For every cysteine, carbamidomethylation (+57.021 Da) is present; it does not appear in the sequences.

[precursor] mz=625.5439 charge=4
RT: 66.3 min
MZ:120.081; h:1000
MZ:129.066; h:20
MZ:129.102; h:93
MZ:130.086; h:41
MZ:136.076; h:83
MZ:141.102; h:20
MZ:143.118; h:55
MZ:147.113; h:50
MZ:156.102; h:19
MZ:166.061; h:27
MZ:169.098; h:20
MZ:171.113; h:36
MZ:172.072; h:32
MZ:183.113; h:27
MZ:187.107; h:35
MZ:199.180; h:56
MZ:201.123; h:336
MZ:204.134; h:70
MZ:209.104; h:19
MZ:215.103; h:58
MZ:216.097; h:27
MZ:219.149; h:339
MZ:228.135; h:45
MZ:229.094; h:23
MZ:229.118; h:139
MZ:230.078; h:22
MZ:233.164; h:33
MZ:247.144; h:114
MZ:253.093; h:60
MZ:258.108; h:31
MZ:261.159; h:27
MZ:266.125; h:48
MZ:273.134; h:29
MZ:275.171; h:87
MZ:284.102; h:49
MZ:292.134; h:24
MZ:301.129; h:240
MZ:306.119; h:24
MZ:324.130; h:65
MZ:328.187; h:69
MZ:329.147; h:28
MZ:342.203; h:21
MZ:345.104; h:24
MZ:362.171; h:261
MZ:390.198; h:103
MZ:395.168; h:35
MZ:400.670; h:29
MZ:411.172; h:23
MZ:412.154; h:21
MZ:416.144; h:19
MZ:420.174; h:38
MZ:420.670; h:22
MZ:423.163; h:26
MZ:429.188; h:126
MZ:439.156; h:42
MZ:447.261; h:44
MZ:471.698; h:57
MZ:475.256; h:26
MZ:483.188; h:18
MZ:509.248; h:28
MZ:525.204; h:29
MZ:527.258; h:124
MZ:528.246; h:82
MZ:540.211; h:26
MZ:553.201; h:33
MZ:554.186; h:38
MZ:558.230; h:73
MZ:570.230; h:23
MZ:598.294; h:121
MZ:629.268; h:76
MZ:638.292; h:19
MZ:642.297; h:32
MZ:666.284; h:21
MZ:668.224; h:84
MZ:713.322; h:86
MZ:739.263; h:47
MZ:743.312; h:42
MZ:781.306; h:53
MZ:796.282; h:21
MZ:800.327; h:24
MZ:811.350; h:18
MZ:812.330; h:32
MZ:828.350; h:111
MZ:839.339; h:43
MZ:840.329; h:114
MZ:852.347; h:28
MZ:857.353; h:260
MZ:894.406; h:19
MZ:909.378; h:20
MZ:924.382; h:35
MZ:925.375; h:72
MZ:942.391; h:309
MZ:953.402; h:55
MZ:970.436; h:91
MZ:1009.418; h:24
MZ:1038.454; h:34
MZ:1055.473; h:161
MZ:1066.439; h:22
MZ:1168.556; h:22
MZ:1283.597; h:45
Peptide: YHQEANGGIFVDIINDDAHDAGK
Match probability: 0.99
Next best: -
Modified residues: none
Formula: C108H159N31O38
Theoretical neutral mass: 2498.1462 Da
Mass error: +0.1 ppm
Cleavages seen: 20 of 22
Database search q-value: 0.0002
Protein: Tyrosine phenol-lyase (tpl, Q73NN4)
Protein positions: 131-153
Taxon: Treponema denticola
Neutral mass: 2498.146 Da
Labelled peaks: imm F = 120.081; int(AG) = 129.066; y1-18 = 129.102; y1-17 = 130.086; imm Y = 136.076; int(GI-28) = 143.118; y1 = 147.113; int(GI) = 171.113; int(NG) = 172.072; y2-17 = 187.107; int(DI-28) = 201.123; y2 = 204.134; int(AH) = 209.104; int(VD) = 215.103; int(FV-28) = 219.149; int(IN) = 228.135; int(NGG) = 229.094; int(DI) = 229.118; int(ND) = 230.078; int(IF-28) = 233.164; int(FV) = 247.144; int(HD) = 253.093; int(QE) = 258.108; int(IF) = 261.159; int(HQ) = 266.125; a2 = 273.134; y3 = 275.171; b2 = 301.129; int(DAH) = 324.130; int(VDI) = 328.187; int(QEA) = 329.147; int(DII) = 342.203; int(NDD) = 345.104; int(FVD) = 362.171; y4 = 390.198; int(HQE) = 395.168; b7^2 = 400.670; int(NDDA) = 416.144; b8-18^2 = 420.174; b8-17^2 = 420.670; b3 = 429.188; int(DDAH) = 439.156; y9^2 = 471.698; int(IFVD) = 475.256; y5-18 = 509.248; y5 = 527.258; y10^2 = 528.246; b4 = 558.230; y6 = 598.294; b5 = 629.268; y12^2 = 642.297; y7 = 713.322; b6 = 743.312; b7 = 800.327; y8 = 828.350; b8-18 = 839.339; b8-17 = 840.329; b8 = 857.353; y9-18 = 924.382; y9 = 942.391; b9-17 = 953.402; b9 = 970.436; y10-17 = 1038.454; y10 = 1055.473; y11 = 1168.556; y12 = 1283.597

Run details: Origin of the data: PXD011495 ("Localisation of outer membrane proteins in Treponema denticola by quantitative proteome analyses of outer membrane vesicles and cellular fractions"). Species: Treponema denticola ATCC 35405. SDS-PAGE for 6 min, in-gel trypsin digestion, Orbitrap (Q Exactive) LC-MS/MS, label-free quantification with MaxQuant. Experimental condition: strain: ATCC 35405. Digestion protease: trypsin. The measurements were made on Q Exactive.